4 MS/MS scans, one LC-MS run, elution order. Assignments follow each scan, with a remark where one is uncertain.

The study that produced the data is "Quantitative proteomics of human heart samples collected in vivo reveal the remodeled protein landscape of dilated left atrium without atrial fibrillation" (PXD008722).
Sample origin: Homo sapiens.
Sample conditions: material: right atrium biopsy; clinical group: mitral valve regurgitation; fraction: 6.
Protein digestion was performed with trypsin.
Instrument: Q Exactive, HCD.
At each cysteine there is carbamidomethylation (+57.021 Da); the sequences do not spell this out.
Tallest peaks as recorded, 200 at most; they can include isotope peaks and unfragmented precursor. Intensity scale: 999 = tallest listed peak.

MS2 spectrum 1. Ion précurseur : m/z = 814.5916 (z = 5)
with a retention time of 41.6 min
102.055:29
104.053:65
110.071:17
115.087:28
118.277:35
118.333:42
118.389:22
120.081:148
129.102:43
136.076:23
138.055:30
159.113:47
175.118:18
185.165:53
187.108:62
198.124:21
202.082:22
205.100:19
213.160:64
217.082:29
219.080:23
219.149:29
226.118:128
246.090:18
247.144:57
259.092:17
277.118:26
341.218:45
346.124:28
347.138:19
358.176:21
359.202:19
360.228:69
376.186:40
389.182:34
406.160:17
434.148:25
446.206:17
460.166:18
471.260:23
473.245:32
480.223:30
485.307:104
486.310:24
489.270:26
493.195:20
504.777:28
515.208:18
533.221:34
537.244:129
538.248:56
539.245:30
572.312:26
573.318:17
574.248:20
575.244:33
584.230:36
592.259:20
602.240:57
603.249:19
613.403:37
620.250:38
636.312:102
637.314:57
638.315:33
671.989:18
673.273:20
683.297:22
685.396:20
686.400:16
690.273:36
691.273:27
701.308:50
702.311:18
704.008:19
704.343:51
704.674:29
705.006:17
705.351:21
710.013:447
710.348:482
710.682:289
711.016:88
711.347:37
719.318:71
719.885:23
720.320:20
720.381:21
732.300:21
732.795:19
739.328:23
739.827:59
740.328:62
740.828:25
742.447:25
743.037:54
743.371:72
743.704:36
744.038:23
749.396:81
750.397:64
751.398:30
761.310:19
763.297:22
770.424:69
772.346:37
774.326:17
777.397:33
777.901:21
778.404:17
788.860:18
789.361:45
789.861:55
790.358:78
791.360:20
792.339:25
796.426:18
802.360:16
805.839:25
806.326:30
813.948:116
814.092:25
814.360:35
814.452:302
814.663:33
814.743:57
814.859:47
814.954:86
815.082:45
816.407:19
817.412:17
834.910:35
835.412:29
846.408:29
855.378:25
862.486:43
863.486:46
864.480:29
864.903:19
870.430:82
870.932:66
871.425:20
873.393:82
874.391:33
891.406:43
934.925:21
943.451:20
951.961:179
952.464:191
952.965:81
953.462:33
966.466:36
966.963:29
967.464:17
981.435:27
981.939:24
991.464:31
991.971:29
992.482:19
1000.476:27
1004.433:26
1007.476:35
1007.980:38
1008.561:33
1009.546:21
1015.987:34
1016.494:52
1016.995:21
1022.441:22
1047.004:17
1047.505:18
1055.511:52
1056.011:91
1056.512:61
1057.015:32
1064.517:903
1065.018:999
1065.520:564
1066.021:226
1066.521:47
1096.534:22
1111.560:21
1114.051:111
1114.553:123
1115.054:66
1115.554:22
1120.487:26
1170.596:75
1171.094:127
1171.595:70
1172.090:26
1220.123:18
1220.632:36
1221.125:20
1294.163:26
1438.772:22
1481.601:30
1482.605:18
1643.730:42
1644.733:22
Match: VSGSSDSVATMNSEEFVLVPQYADDNSTKHEEKPQLK as its M+2 isotope [99%]
Modified residues: none; Chemical formula: C173H272N46O65S; Cleavages seen: 22 of 36; From protein: Rab GTPase-activating protein 1-like (RABGAP1L, Q5R372); Species: Homo sapiens; Observed mass: 4067.922 Da (M+2 peak)
Marked peaks:
102.055 → immonium E
104.053 → immonium M
110.071 → immonium H
120.081 → immonium F
129.102 → y1-H2O
136.076 → immonium Y
159.113 → a2
185.165 → internal VL-CO
187.108 → b2
202.082 → internal NS
213.160 → internal VL
217.082 → internal SE
219.149 → internal FV-CO
226.118 → b3-H2O
246.090 → internal MN
247.144 → internal FV
259.092 → internal EE
277.118 → internal EF
346.124 → internal SEE
347.138 → internal TMN
358.176 → internal EFV-H2O
360.228 → internal FVL
376.186 → internal EFV
389.182 → internal PQY
406.160 → internal EEF
460.166 → internal NSEE
485.307 → y4
486.310 → y4 iso1
489.270 → internal EFVL
493.195 → internal SEEF
504.777 → y8 2+
515.208 → b6-H2O
533.221 → b6
575.244 → internal PQYAD
592.259 → a7
602.240 → b7-H2O
603.249 → b7-H2O iso1
613.403 → y5
620.250 → b7
690.273 → internal PQYADD
691.273 → internal PQYADD iso1
701.308 → b8-H2O
702.311 → b8-H2O iso1
710.013 → y18 3+
710.348 → y18 3+ iso1
710.682 → y18 3+ iso2
711.016 → y18 3+ iso3
719.318 → b8
719.885 → y12 2+
720.320 → b8 iso1
720.381 → y12 2+ iso1
742.447 → y6
743.037 → y19 3+
743.371 → y19 3+ iso1
743.704 → y19 3+ iso2
744.038 → y19 3+ iso3
772.346 → b9-H2O
777.397 → y13 2+
777.901 → y13 2+ iso1
778.404 → y13 2+ iso2
790.358 → b9
791.360 → b9 iso1
834.910 → y14 2+
835.412 → y14 2+ iso1
870.430 → y15 2+
870.932 → y15 2+ iso1
873.393 → b10-H2O
874.391 → b10-H2O iso1
891.406 → b10
943.451 → y16-NH3 2+
951.961 → y16 2+
952.464 → y16 2+ iso1
952.965 → y16 2+ iso2
953.462 → y16 2+ iso3
1004.433 → b11-H2O
1007.476 → y17-NH3 2+
1007.980 → y17-NH3 2+ iso1
1015.987 → y17 2+
1016.494 → y17 2+ iso1
1016.995 → y17 2+ iso2
1022.441 → b11
1055.511 → y18-H2O 2+
1056.011 → y18-NH3 2+
1056.512 → y18-NH3 2+ iso1
1057.015 → y18-NH3 2+ iso2
1064.517 → y18 2+
1065.018 → y18 2+ iso1
1065.520 → y18 2+ iso2
1066.021 → y18 2+ iso3
1114.051 → y19 2+
1114.553 → y19 2+ iso1
1115.054 → y19 2+ iso2
1115.554 → y19 2+ iso3
1170.596 → y20 2+
1171.094 → y20 2+ iso1
1171.595 → y20 2+ iso2
1172.090 → y20 2+ iso3
1220.123 → y21 2+
1220.632 → y21 2+ iso1
1221.125 → y21 2+ iso2
1438.772 → y12
1481.601 → b15
1482.605 → b15 iso1

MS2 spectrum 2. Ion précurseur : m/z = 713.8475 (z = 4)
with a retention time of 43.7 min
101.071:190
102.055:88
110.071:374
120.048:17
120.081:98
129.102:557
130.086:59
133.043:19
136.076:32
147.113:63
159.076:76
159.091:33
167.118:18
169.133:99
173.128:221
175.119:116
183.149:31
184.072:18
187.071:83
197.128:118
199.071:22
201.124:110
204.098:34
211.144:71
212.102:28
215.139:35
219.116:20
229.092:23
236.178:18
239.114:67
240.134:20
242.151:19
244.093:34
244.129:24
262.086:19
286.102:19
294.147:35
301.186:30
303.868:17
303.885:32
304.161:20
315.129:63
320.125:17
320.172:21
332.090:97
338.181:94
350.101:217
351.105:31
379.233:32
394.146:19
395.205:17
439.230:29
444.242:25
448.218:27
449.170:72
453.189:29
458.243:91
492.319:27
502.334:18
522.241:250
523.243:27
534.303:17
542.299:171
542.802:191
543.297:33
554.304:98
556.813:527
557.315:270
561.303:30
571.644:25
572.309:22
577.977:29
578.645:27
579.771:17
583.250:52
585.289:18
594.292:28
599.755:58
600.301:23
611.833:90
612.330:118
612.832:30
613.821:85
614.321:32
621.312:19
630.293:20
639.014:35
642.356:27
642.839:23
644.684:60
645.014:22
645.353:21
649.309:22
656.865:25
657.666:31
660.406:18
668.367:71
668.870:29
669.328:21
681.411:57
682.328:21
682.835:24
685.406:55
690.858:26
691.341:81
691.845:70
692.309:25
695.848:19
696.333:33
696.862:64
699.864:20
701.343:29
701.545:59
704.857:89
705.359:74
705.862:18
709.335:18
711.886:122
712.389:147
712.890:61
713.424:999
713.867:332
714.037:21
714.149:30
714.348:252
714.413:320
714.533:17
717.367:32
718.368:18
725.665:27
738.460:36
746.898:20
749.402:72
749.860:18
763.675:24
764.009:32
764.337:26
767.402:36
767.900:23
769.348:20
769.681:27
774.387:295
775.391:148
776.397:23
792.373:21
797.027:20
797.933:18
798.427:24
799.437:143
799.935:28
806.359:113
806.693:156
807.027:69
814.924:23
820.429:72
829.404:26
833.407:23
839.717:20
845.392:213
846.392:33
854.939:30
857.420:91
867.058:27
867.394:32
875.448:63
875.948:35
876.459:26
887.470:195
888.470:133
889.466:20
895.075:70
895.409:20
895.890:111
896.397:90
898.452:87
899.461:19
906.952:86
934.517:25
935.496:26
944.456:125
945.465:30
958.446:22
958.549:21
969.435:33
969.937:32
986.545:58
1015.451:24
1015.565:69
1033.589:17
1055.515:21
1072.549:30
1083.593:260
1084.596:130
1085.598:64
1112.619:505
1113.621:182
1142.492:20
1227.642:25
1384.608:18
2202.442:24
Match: DSM[Oxidation]VIQWHEPVNNGGSPVIGYHLER as its M+2 isotope [90%]
Modified residues: oxidation on M3; Chemical formula: C125H188N36O39S; Cleavages seen: 14 of 24; From protein: Titin (TTN, Q8WZ42); Species: Homo sapiens; Observed mass: 2851.361 Da (M+2 peak)
Marked peaks:
101.071 → immonium Q
102.055 → immonium E
110.071 → immonium H
136.076 → immonium Y
159.091 → immonium W
175.119 → y1
229.092 → internal NGG
286.102 → b3-CH4SO
304.161 → y2
332.090 → b3-H2O
350.101 → b3
351.105 → b3 iso1
444.242 → y7 2+
449.170 → b4
453.189 → internal WHE
542.299 → y9 2+
542.802 → y9 2+ iso1
554.304 → y4
642.839 → y12 2+
690.858 → y13-H2O 2+
691.341 → y13-NH3 2+
691.845 → y13-NH3 2+ iso1
699.864 → y13 2+
717.367 → y5
718.368 → y5 iso1
774.387 → y6
775.391 → y6 iso1
776.397 → y6 iso2
854.939 → y16 2+
887.470 → y7
888.470 → y7 iso1
889.466 → y7 iso2
986.545 → y8
1083.593 → y9
1084.596 → y9 iso1
1085.598 → y9 iso2
1142.492 → b9
1227.642 → y11

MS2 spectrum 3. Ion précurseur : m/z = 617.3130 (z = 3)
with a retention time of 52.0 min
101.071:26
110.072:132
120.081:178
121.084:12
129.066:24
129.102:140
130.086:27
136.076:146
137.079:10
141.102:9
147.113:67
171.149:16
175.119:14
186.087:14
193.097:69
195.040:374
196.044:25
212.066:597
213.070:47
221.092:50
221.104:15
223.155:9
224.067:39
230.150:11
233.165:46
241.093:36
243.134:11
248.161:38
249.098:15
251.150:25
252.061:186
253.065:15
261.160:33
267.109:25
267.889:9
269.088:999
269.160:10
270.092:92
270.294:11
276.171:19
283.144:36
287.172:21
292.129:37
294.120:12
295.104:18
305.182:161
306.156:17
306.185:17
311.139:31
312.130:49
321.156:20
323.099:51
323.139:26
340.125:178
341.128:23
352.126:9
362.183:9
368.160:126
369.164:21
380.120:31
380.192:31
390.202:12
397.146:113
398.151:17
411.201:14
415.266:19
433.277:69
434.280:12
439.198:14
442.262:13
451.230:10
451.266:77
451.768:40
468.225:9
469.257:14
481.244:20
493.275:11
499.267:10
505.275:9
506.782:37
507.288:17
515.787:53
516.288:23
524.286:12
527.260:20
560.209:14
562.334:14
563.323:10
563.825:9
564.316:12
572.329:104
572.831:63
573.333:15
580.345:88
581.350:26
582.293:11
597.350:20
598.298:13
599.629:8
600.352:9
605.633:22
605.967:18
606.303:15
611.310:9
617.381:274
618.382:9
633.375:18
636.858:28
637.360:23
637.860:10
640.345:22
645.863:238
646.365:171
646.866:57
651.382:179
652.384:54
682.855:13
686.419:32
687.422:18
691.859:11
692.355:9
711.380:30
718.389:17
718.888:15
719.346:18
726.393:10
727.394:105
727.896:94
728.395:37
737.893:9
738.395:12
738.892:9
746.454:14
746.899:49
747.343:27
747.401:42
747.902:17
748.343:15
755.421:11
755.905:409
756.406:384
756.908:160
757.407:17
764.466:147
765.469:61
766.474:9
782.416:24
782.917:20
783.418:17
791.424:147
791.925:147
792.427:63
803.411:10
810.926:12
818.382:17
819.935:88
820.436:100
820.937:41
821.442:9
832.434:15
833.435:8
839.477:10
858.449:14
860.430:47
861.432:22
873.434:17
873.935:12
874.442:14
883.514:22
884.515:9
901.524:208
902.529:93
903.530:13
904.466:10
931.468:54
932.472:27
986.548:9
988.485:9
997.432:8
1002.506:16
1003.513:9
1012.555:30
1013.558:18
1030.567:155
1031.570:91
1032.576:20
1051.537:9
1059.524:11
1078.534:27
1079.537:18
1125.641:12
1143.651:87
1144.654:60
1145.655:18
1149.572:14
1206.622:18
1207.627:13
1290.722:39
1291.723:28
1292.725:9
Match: N[Ammonia-loss]NGAGYFLEHLAFKGTK [35%]; alternatively NN[Ammonia-loss]GAGYFLEHLAFKGTK [35%]; alternatively another sequence or form [30%]
The fragments leave the site open.
Observed mass: 1848.917 Da
Marked peaks (top candidate):
101.071 → internal GA-CO
110.072 → immonium H
120.081 → immonium F
121.084 → immonium F iso1
129.066 → internal GA
129.102 → y1-H2O
130.086 → y1-NH3
136.076 → immonium Y
137.079 → immonium Y iso1
147.113 → y1
186.087 → internal GAG
193.097 → internal GY-CO
195.040 → b2-NH3
196.044 → b2-NH3 iso1
212.066 → b2
213.070 → b2 iso1
221.092 → internal GY
223.155 → internal HL-CO
230.150 → y2-H2O
233.165 → internal FL-CO
241.093 → a3
243.134 → internal LE
248.161 → y2
249.098 → internal EH-H2O
251.150 → internal HL
252.061 → b3-NH3
253.065 → b3-NH3 iso1
261.160 → internal FL
267.109 → internal EH
269.088 → b3
270.092 → b3 iso1
276.171 → internal FK
283.144 → internal YF-CO
287.172 → y3-H2O
292.129 → internal AGY
305.182 → y3
306.185 → y3 iso1
311.139 → internal YF
312.130 → a4
323.099 → b4-NH3
340.125 → b4
341.128 → b4 iso1
362.183 → internal LEH-H2O
368.160 → internal GYF
369.164 → internal GYF iso1
380.120 → b5-NH3
380.192 → internal LEH
390.202 → internal FLE
397.146 → b5
398.151 → b5 iso1
415.266 → y4-H2O
433.277 → y4
434.280 → y4 iso1
439.198 → internal AGYF
442.262 → y8-H2O 2+
451.230 → internal EHLA
451.266 → y8 2+
451.768 → y8 2+ iso1
469.257 → internal HLAF
481.244 → internal GYFL
493.275 → internal LEHL
506.782 → y9-H2O 2+
507.288 → y9-H2O 2+ iso1
515.787 → y9 2+
516.288 → y9 2+ iso1
527.260 → internal FLEH
560.209 → b6
562.334 → y5-H2O
563.323 → y5-NH3
572.329 → y10 2+
572.831 → y10 2+ iso1
573.333 → y10 2+ iso2
580.345 → y5
581.350 → y5 iso1
611.310 → precursor-H2O 3+
633.375 → y6-H2O
636.858 → y11-H2O 2+
637.360 → y11-H2O 2+ iso1
637.860 → y11-H2O 2+ iso2
645.863 → y11 2+
646.365 → y11 2+ iso1
646.866 → y11 2+ iso2
651.382 → y6
652.384 → y6 iso1
718.389 → y12-H2O 2+
718.888 → y12-H2O 2+ iso1
727.394 → y12 2+
727.896 → y12 2+ iso1
728.395 → y12 2+ iso2
746.454 → y7-H2O
746.899 → y13-H2O 2+
747.401 → y13-H2O 2+ iso1
747.902 → y13-H2O 2+ iso2
755.905 → y13 2+
756.406 → y13 2+ iso1
756.908 → y13 2+ iso2
757.407 → y13 2+ iso3
764.466 → y7
765.469 → y7 iso1
766.474 → y7 iso2
782.416 → y14-H2O 2+
782.917 → y14-H2O 2+ iso1
783.418 → y14-H2O 2+ iso2
791.424 → y14 2+
791.925 → y14 2+ iso1
792.427 → y14 2+ iso2
810.926 → y15-H2O 2+
819.935 → y15 2+
820.436 → y15 2+ iso1
820.937 → y15 2+ iso2
821.442 → y15 2+ iso3
883.514 → y8-H2O
884.515 → y8-H2O iso1
901.524 → y8
902.529 → y8 iso1
903.530 → y8 iso2
1012.555 → y9-H2O
1013.558 → y9-H2O iso1
1030.567 → y9
1031.570 → y9 iso1
1032.576 → y9 iso2
1125.641 → y10-H2O
1143.651 → y10
1144.654 → y10 iso1
1145.655 → y10 iso2
1290.722 → y11
1291.723 → y11 iso1
1292.725 → y11 iso2

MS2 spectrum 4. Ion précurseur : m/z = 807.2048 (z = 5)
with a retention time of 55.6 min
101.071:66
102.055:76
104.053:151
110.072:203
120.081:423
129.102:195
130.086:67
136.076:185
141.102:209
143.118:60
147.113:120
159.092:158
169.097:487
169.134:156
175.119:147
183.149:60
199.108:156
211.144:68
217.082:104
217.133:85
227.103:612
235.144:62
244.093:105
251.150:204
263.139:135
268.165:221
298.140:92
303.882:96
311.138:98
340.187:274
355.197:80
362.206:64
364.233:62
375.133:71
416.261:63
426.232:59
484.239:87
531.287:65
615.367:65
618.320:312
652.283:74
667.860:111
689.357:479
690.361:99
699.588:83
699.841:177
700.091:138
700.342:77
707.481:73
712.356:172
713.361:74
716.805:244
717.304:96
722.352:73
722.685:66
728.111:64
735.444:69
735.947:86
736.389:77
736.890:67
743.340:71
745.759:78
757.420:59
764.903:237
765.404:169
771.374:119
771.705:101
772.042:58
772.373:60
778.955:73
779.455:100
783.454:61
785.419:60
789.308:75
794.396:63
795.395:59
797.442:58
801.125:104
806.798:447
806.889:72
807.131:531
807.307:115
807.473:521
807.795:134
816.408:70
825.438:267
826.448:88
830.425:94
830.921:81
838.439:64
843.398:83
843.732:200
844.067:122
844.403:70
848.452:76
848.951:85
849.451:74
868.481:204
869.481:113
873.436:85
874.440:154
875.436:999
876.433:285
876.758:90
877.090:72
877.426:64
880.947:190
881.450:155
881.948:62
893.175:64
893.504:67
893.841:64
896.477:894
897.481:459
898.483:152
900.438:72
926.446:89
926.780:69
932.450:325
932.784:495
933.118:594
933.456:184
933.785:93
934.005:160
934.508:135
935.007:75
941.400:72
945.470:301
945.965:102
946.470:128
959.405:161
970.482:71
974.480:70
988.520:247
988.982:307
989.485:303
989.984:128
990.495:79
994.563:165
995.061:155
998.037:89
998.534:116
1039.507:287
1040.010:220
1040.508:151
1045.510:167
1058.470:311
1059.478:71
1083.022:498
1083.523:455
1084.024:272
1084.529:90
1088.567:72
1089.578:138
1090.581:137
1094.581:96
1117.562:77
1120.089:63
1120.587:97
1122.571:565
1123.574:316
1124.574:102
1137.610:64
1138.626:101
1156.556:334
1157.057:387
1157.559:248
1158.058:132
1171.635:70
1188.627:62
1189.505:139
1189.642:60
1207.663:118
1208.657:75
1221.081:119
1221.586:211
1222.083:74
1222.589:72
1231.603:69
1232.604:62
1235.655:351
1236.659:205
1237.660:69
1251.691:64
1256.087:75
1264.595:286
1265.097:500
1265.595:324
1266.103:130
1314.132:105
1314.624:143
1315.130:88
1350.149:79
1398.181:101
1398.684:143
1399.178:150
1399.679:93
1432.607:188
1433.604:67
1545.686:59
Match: FRFNFLAPELPAVSEFSTSETMGHSADRLAAAFAVSR as its M+2 isotope [99%]
Modified residues: none; Chemical formula: C181H273N49O54S; Cleavages seen: 19 of 36; From protein: Trifunctional enzyme subunit beta, mitochondrial (HADHB, P55084); Species: Homo sapiens; Observed mass: 4030.988 Da (M+2 peak)
Marked peaks:
102.055 → immonium E
104.053 → immonium M
110.072 → immonium H
120.081 → immonium F
175.119 → y1
268.165 → internal PAV
298.140 → internal APE
340.187 → internal PEL
355.197 → internal PAVS
484.239 → internal PAVSE
667.860 → y13 2+
712.356 → b5
713.361 → b5 iso1
722.352 → y21 3+
722.685 → y21 3+ iso1
736.389 → y14 2+
736.890 → y14 2+ iso1
764.903 → y15 2+
765.404 → y15 2+ iso1
771.374 → y22 3+
771.705 → y22 3+ iso1
772.042 → y22 3+ iso2
772.373 → y22 3+ iso3
797.442 → a6
806.798 → precursor 5+
825.438 → b6
826.448 → b6 iso1
830.425 → y16 2+
830.921 → y16 2+ iso1
843.398 → y24 3+
843.732 → y24 3+ iso1
844.067 → y24 3+ iso2
844.403 → y24 3+ iso3
868.481 → a7
869.481 → a7 iso1
880.947 → y17 2+
881.450 → y17 2+ iso1
881.948 → y17 2+ iso2
896.477 → b7
897.481 → b7 iso1
898.483 → b7 iso2
932.450 → y27 3+
932.784 → y27 3+ iso1
933.118 → y27 3+ iso2
933.456 → y27 3+ iso3
945.470 → y18 2+
945.965 → y18 2+ iso1
946.470 → y18 2+ iso2
988.982 → y19 2+
989.485 → y19 2+ iso1
989.984 → y19 2+ iso2
1039.507 → y20 2+
1040.010 → y20 2+ iso1
1040.508 → y20 2+ iso2
1045.510 → y30 3+
1083.022 → y21 2+
1083.523 → y21 2+ iso1
1084.024 → y21 2+ iso2
1084.529 → y21 2+ iso3
1094.581 → a9
1122.571 → b9
1123.574 → b9 iso1
1124.574 → b9 iso2
1156.556 → y22 2+
1157.057 → y22 2+ iso1
1157.559 → y22 2+ iso2
1158.058 → y22 2+ iso3
1207.663 → a10
1208.657 → a10 iso1
1221.081 → y23 2+
1221.586 → y23 2+ iso1
1222.083 → y23 2+ iso2
1222.589 → y23 2+ iso3
1235.655 → b10
1236.659 → b10 iso1
1237.660 → b10 iso2
1256.087 → y24-NH3 2+
1264.595 → y24 2+
1265.097 → y24 2+ iso1
1265.595 → y24 2+ iso2
1266.103 → y24 2+ iso3
1314.132 → y25 2+
1314.624 → y25 2+ iso1
1315.130 → y25 2+ iso2
1398.181 → y27 2+
1398.684 → y27 2+ iso1
1399.178 → y27 2+ iso2
1399.679 → y27 2+ iso3